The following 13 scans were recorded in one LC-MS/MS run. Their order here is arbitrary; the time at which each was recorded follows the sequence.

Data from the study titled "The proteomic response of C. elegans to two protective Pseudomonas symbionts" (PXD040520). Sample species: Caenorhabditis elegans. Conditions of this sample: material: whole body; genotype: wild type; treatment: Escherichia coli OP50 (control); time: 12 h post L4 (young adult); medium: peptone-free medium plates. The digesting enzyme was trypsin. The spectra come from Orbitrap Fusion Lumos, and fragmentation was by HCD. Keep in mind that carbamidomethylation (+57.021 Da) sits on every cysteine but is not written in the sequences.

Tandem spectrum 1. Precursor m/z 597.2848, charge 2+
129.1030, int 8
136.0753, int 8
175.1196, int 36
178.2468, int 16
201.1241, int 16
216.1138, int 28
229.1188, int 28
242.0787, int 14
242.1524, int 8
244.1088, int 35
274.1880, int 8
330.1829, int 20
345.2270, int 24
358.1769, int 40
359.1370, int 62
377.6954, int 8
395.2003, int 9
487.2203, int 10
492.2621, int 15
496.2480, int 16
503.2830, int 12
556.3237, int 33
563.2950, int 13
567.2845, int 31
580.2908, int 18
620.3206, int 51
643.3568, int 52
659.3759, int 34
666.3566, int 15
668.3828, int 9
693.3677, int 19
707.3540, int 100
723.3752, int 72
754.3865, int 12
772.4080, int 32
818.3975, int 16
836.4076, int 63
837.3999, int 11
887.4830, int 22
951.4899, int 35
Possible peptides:
* [-17.0265]-QFVESGAM[+15.9949]AVR: very strong, 99%
Interpreted peaks: 707.35 -> y7; 643.36 -> y7-CH4SO; 620.32 -> y6; 358.18 -> b3; 175.12 -> y1; 556.32 -> y6-CH4SO; 345.23 -> y3; 330.18 -> a3; 492.26 -> y4; 242.08 -> b2-NH3; 563.30 -> y5; 487.22 -> b4; 274.19 -> y2
Apparently also in the isolation window: GWDLGVATM[+15.9949]TK, charge 2, m/z 597.79; its peaks: 244.11 -> b2; 359.14 -> b3; 395.20 -> y3; 496.25 -> y4; 567.28 -> y5; 723.38 -> y7; 951.49 -> y9
Recorded at 93.2 min

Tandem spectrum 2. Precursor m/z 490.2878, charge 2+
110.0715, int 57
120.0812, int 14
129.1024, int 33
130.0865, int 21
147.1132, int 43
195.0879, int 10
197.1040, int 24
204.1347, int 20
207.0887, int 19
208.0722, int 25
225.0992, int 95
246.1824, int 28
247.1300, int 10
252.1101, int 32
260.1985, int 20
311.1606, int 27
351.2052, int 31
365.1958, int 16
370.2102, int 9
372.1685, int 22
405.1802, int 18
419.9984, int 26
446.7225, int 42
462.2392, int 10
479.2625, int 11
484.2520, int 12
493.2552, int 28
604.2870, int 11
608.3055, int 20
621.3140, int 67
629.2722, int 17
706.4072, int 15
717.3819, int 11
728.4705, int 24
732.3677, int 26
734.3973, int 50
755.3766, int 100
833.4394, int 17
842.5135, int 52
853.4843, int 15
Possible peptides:
* HNIQQLVK: very strong, 99%
Interpreted peaks: 621.31 -> b5; 110.07 -> imm. H; 842.51 -> y7; 734.40 -> b6; 147.11 -> y1; 129.10 -> y1-H2O; 252.11 -> b2; 493.26 -> b4; 246.18 -> y2; 311.16 -> b5++; 728.47 -> y6; 130.09 -> y1-NH3; 365.20 -> b3; 706.41 -> a6; 484.25 -> internal NIQQ; 604.29 -> b5-NH3; 247.13 -> b4++; 370.21 -> internal IQQ
Apparently also in the isolation window: SHFEQFGK, charge 2, m/z 490.24; its peaks: 204.13 -> y2; 225.10 -> b2; 351.21 -> y3; 372.17 -> b3; 479.26 -> y4; 608.31 -> y5; 629.27 -> b5; 755.38 -> y6
Recorded at 35.7 min

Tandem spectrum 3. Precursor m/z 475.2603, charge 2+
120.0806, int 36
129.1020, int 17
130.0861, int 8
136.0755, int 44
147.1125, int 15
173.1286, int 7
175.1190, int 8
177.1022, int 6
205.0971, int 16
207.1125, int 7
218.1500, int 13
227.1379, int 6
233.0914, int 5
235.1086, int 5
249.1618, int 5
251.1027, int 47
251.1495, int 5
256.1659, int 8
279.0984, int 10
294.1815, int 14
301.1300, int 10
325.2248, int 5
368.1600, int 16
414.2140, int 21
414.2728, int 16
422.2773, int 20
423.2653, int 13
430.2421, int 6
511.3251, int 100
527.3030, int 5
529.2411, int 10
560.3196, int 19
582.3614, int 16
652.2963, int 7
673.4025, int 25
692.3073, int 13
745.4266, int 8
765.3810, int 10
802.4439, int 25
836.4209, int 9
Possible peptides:
* FGYAPPVKA: very strong, 99%
Interpreted peaks: 511.33 -> y5; 136.08 -> imm. Y; 120.08 -> imm. F; 802.44 -> y8; 422.28 -> internal PPVK; 368.16 -> b3; 582.36 -> y6; 205.10 -> b2; 414.27 -> y4; 294.18 -> internal PPV; 218.15 -> y2; 256.17 -> y5++; 745.43 -> y7; 207.11 -> internal YA-CO; 177.10 -> a2; 235.11 -> internal YA; 325.22 -> internal PVK
Apparently also in the isolation window: DYLHYIK, charge 2, m/z 476.25; its peaks: 147.11 -> y1; 279.10 -> b2; 529.24 -> b4; 560.32 -> y4; 673.40 -> y5; 692.31 -> b5
Recorded at 73.4 min

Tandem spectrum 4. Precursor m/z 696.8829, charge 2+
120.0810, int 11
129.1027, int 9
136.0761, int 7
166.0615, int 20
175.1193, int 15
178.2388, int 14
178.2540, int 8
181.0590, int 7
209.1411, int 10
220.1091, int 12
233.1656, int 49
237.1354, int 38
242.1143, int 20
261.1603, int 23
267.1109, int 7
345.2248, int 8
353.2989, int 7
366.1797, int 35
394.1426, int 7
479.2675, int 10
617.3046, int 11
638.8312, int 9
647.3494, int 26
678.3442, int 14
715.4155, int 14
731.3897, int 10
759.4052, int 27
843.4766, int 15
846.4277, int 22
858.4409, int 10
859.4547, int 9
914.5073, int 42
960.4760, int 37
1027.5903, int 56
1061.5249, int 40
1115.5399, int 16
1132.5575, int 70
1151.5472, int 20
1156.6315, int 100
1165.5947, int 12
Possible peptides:
* VHELAQIQEGLR: very strong, 99%
Interpreted peaks: 1156.63 -> y10; 1027.59 -> y9; 914.51 -> y8; 237.14 -> b2; 366.18 -> b3; 647.35 -> y11++; 843.48 -> y7; 175.12 -> y1; 715.42 -> y6; 479.27 -> b4; 209.14 -> a2; 638.83 -> y11-NH3++; 345.22 -> y3; 267.11 -> internal HE
Recorded at 70.3 min

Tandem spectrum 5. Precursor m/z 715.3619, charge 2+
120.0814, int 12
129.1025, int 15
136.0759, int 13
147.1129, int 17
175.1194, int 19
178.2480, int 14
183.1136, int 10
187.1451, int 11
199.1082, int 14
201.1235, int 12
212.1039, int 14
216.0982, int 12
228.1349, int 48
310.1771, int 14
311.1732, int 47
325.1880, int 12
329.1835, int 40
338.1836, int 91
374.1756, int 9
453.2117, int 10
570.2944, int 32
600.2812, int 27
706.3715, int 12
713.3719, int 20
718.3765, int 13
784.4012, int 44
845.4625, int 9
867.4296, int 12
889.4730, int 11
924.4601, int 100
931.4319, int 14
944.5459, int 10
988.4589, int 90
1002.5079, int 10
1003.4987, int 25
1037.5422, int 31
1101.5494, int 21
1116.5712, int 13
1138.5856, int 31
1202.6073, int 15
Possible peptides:
* LNTLGM[+15.9949]AIFDYR: very strong, 99%
Interpreted peaks: 924.46 -> y8-CH4SO; 338.18 -> y2; 988.46 -> y8; 228.13 -> b2; 311.17 -> b3-H2O; 784.40 -> y6; 329.18 -> b3; 1037.54 -> y9-CH4SO; 600.28 -> y4; 1101.55 -> y9; 713.37 -> y5; 175.12 -> y1; 931.43 -> y7; 136.08 -> imm. Y; 120.08 -> imm. F; 216.10 -> internal NT; 453.21 -> y3
Recorded at 119.3 min

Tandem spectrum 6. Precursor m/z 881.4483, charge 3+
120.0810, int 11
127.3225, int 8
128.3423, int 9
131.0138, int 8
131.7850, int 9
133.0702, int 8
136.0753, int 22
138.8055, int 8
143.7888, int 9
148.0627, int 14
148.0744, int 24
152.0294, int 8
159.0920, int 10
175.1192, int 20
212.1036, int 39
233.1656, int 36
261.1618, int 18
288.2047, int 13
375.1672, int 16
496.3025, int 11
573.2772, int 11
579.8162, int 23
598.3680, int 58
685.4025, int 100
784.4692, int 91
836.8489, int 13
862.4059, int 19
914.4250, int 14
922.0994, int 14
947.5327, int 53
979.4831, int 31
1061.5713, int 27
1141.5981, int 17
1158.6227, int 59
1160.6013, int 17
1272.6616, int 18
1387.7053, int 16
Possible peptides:
* LFAGSFEGAVLYDNPNYVSPNVIR: very strong, 99%
Interpreted peaks: 685.40 -> y6; 784.47 -> y7; 1158.62 -> y10; 598.37 -> y5; 947.53 -> y8; 212.10 -> internal NP; 233.17 -> a2; 979.48 -> b10; 1061.57 -> y9; 579.82 -> y10++; 136.08 -> imm. Y; 175.12 -> y1; 862.41 -> b9-H2O; 261.16 -> b2; 1272.66 -> y11; 1141.60 -> y10-NH3; 375.17 -> internal PNY; 1387.71 -> y12; 288.20 -> y2; 120.08 -> imm. F
Recorded at 143.5 min

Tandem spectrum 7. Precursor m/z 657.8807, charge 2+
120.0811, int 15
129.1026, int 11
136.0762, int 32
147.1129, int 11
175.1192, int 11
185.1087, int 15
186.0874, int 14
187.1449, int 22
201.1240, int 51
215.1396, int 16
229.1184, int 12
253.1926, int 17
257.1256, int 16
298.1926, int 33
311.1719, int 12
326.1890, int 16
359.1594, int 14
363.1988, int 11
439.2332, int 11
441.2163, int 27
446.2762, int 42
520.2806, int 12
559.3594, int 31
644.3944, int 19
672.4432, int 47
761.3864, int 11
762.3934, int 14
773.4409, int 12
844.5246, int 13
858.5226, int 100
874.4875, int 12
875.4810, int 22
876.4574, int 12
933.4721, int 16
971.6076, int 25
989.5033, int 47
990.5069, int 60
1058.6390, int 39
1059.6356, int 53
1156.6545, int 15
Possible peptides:
* AGQSLWLLGLTR: very strong, 99%
Interpreted peaks: 858.52 -> y7; 672.44 -> y6; 446.28 -> y4; 1058.64 -> y9; 559.36 -> y5; 971.61 -> y8; 257.13 -> b3; 175.12 -> y1; 439.23 -> b5-H2O
Recorded at 136.6 min

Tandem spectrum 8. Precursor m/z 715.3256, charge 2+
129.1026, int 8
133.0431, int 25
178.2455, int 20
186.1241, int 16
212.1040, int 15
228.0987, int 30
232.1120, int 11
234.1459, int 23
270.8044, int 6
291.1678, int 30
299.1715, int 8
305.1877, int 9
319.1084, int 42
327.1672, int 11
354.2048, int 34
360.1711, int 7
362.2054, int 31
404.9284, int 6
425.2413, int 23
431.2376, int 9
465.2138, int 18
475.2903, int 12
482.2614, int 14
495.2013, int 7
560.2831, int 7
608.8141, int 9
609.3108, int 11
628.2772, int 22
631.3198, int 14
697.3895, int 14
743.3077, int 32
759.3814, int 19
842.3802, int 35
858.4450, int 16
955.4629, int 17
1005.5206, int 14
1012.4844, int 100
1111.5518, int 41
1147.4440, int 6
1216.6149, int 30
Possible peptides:
* TGCVGLVDYCASK: very strong, 99%
Interpreted peaks: 1012.48 -> y9; 319.11 -> b3; 1111.55 -> y10; 842.38 -> y7; 743.31 -> y6; 133.04 -> imm. C(cam); 234.15 -> y2; 628.28 -> y5; 465.21 -> y4; 955.46 -> y8; 305.19 -> y3; 129.10 -> y1-H2O
Recorded at 75.8 min

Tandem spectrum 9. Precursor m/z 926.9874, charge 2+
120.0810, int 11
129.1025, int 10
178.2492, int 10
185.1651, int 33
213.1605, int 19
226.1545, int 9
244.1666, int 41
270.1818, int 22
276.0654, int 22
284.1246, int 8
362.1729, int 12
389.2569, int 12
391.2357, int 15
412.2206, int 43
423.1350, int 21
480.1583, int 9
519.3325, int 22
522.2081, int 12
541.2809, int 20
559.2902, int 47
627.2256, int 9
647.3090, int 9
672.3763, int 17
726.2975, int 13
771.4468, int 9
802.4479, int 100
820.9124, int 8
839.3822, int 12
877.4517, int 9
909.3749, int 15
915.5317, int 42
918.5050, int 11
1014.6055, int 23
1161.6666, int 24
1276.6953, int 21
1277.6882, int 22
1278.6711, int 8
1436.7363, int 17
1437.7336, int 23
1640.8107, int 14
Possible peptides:
* VLGFCDFVLPADKFPK: very strong, 99%
Interpreted peaks: 802.45 -> y7; 559.29 -> internal PADKF; 412.22 -> internal PADK; 915.53 -> y8; 244.17 -> y2; 185.17 -> a2; 1161.67 -> y10; 1014.61 -> y9; 1437.73 -> y12 13C; 270.18 -> b3; 519.33 -> y4; 1277.69 -> y11 13C; 276.07 -> internal CD; 1276.70 -> y11; 423.14 -> internal FCD; 213.16 -> b2; 1436.74 -> y12; 391.24 -> y3; 1640.81 -> y14; 839.38 -> b7; 362.17 -> internal DFV; 120.08 -> imm. F; 129.10 -> y1-H2O; 480.16 -> internal GFCD; 226.15 -> y2-H2O; 877.45 -> y15++; 820.91 -> y14++; 284.12 -> internal PAD
Recorded at 136.8 min

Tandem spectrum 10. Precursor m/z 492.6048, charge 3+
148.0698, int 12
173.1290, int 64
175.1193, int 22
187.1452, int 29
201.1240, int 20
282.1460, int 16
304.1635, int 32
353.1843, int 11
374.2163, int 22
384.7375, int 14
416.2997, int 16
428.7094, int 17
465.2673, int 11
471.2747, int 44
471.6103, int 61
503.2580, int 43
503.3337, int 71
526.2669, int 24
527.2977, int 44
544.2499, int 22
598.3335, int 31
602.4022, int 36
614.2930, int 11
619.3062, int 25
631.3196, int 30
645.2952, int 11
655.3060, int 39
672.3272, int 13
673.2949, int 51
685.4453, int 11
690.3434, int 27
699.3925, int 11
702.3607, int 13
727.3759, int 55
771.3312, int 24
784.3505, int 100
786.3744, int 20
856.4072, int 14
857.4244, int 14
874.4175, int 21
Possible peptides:
* RQLEAEM[+15.9949]VSLKR: very strong, 99%
Interpreted peaks: 503.33 -> y4; 471.61 -> parent-CH4SO+++ 13C; 727.38 -> b6; 527.30 -> b4; 471.27 -> parent-CH4SO+++; 602.40 -> y5; 598.33 -> b5; 175.12 -> y1; 874.42 -> b7; 428.71 -> b7-H2O++; 416.30 -> y3; 856.41 -> b7-H2O
Recorded at 40.0 min

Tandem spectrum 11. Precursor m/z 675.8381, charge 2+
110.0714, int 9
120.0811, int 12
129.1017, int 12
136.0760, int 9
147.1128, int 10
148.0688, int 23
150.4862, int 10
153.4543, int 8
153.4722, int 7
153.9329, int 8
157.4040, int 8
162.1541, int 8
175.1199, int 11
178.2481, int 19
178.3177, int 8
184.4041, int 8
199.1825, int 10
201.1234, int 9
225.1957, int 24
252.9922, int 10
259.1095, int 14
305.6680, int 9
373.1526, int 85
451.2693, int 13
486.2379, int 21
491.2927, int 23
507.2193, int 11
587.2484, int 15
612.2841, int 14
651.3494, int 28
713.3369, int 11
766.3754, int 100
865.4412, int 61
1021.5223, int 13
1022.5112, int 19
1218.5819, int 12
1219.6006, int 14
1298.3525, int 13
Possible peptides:
* [-17.0265]-QFNLVDAEYLR: very strong, 99%
Interpreted peaks: 766.38 -> y6; 373.15 -> b3; 865.44 -> y7; 651.35 -> y5; 486.24 -> b4; 259.11 -> b2; 451.27 -> y3; 120.08 -> imm. F; 175.12 -> y1; 136.08 -> imm. Y
Recorded at 151.5 min

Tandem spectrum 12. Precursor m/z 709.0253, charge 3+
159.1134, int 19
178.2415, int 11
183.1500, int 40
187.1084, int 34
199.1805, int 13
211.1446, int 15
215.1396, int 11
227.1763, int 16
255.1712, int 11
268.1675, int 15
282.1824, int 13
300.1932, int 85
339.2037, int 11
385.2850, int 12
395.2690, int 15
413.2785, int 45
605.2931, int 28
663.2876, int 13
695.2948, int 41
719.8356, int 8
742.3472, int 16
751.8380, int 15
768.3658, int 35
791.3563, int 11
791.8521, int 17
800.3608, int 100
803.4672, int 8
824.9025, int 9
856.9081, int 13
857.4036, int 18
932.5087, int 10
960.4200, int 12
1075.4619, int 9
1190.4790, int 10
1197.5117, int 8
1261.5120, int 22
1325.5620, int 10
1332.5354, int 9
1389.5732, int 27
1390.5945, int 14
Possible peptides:
* SVLLLPIGAADDM[+15.9949]AHSQNEK: very strong, 99%
Interpreted peaks: 800.36 -> y15++; 300.19 -> b3; 413.28 -> b4; 695.29 -> y13++; 183.15 -> internal LP-CO; 768.37 -> y15-CH4SO++; 187.11 -> b2; 605.29 -> y5; 1389.57 -> y13; 1261.51 -> y11; 159.11 -> a2; 857.40 -> y16++ 13C; 791.85 -> y15-NH3++; 742.35 -> y6; 227.18 -> internal LL; 211.14 -> internal LP; 395.27 -> b4-H2O; 751.84 -> y14++; 268.17 -> internal PIG; 856.91 -> y16++; 199.18 -> internal LL-CO; 282.18 -> b3-H2O; 385.29 -> a4; 960.42 -> y8; 339.20 -> internal PIGA; 791.36 -> y15-H2O++; 1190.48 -> y10; 1332.54 -> y12; 1075.46 -> y9; 824.90 -> y16-CH4SO++; 1197.51 -> y11-CH4SO; 719.84 -> y14-CH4SO++
Recorded at 106.3 min

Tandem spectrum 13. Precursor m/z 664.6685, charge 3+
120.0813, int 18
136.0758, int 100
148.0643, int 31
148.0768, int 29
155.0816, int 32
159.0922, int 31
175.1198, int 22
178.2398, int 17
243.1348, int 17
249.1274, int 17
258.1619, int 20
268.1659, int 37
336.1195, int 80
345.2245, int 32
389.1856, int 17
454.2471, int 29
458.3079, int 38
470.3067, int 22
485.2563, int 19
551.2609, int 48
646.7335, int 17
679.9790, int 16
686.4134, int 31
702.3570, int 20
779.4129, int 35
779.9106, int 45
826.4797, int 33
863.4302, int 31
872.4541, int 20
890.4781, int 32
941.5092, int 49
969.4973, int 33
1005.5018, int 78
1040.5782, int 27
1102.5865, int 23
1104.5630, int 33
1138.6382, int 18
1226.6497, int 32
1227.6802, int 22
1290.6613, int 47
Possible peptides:
* GDYVPGIWVDGM[+15.9949]DILAVR: very strong, 99%
Interpreted peaks: 136.08 -> imm. Y; 336.12 -> b3; 1005.50 -> y9; 941.51 -> y9-CH4SO; 1290.66 -> y11; 779.91 -> y14++ 13C; 458.31 -> y4; 268.17 -> internal PGI; 779.41 -> y14++; 826.48 -> y8-CH4SO; 969.50 -> b9-H2O; 1104.56 -> y10; 1226.65 -> y11-CH4SO; 155.08 -> internal PG; 345.22 -> y3; 890.48 -> y8; 159.09 -> imm. W; 686.41 -> y6; 454.25 -> internal PGIW; 1040.58 -> y10-CH4SO; 175.12 -> y1; 702.36 -> b7; 872.45 -> y8-H2O
Recorded at 149.6 min